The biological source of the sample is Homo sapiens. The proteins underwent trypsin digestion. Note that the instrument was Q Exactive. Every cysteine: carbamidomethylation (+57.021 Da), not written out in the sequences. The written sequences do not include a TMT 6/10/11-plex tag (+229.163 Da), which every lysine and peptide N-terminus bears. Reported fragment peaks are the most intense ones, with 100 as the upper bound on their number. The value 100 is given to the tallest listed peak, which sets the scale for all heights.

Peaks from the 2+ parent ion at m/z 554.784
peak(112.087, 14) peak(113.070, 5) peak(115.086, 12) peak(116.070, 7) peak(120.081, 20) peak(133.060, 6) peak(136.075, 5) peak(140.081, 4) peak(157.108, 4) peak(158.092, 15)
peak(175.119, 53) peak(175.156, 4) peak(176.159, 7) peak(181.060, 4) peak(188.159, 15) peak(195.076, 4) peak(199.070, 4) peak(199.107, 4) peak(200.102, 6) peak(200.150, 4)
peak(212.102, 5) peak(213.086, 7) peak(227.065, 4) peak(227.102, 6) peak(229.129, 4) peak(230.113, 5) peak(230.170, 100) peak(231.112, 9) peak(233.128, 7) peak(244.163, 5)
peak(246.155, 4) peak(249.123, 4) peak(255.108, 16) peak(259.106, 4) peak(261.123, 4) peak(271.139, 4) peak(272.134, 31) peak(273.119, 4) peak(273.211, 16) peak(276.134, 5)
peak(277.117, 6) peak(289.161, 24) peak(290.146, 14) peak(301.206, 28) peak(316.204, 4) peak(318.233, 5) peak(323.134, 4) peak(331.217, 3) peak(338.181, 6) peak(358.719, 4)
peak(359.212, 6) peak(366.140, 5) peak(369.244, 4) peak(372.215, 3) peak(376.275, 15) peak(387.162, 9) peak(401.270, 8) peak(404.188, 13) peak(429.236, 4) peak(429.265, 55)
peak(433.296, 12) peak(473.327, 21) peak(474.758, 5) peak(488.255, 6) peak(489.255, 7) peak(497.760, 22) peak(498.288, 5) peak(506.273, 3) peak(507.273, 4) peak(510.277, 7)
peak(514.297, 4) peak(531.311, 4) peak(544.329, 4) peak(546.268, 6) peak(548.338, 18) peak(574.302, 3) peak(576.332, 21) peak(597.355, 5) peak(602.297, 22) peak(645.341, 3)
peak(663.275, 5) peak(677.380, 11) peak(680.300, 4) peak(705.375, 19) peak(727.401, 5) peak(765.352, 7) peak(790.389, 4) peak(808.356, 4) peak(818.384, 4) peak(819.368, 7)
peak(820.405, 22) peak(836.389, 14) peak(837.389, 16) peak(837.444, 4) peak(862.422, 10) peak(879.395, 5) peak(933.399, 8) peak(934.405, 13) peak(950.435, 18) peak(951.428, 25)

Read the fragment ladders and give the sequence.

Precursor (2+) at m/z 554.784: neutral mass 1107.553 Da.

y series from the C-terminal end, starting value H2O + H+ (19.018):
y1 133.060: +114.042 = N
y2 289.161: +156.101 = R
y3 404.188: +115.027 = D
y5 680.300: +276.112 = a gap that may be E + F (this step gives no order)
y6 808.356: +128.056 = Q
From the final y ion to the whole peptide (MH+): 300.20 = A with the terminal +229.16

From a start of one proton (1.007), the b ions read from the N-terminal end:
b1 301.206: +300.199 = A with the terminal +229.16
b2 429.265: +128.059 = Q
b3 576.332: +147.067 = F
b4 705.375: +129.043 = E
b5 820.405: +115.030 = D
Delta mass, final b ion to full peptide (MH+ minus water): 270.15 = a gap that may be N + R (this step gives no order)

The sequence assigned to this spectrum is AQFEDRN, and its computed mass is 1107.551 Da.

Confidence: 0.99
Labelled peaks: 112.09 is Imm-R-17 | 120.08 is Imm-F | 133.06 is y1 | 230.17 is whole tag | 272.13 is y2-17 | 273.21 is a1 | 289.16 is y2 | 301.21 is b1 | 387.16 is y3-17 | 401.27 is a2 | 404.19 is y3 | 429.27 is b2 | 546.27 is parent-17^2 | 548.34 is a3 | 576.33 is b3 | 663.28 is y5-17 | 677.38 is a4 | 680.30 is y5 | 705.38 is b4 | 808.36 is y6 | 820.41 is b5